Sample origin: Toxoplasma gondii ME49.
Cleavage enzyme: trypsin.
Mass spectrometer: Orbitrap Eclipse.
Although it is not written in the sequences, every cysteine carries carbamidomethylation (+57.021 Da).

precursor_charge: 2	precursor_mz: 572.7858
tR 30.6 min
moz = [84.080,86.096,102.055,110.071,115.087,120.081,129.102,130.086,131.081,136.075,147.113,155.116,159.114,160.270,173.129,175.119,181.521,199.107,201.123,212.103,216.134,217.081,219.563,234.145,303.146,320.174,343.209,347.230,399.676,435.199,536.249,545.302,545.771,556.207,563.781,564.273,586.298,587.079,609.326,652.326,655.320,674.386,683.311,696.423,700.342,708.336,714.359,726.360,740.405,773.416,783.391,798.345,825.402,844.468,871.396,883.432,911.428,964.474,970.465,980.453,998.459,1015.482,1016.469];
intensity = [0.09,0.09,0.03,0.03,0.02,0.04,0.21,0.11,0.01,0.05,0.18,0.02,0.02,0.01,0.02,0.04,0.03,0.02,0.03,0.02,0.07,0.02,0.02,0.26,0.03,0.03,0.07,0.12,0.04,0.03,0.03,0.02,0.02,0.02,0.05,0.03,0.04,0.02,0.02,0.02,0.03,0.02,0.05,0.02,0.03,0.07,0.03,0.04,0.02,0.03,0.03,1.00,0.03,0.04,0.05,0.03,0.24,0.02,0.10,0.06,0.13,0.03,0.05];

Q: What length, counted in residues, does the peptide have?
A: It contains 9 residues.

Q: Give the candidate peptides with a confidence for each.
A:
1) YRDTFDLSK (confident, 99%)

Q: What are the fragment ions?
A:
84.080: K-NH3 immonium
86.096: L/I immonium
120.081: F immonium
129.102: y1-H2O
130.086: y1-NH3
136.075: Y immonium
147.113: y1
173.129: internal-LS-CO
201.123: internal-LS
216.134: y2-H2O
217.081: internal-DT
234.145: y2
303.146: b2-NH3
320.174: b2
347.230: y3
399.676: b6²⁺
435.199: b3
536.249: b4
563.781: p-H2O²⁺
564.273: p-NH3²⁺
609.326: y5
655.320: a5
683.311: b5
798.345: b6
825.402: y7
883.432: a7
911.428: b7
964.474: y8-NH3
970.465: a8
980.453: b8-H2O
998.459: b8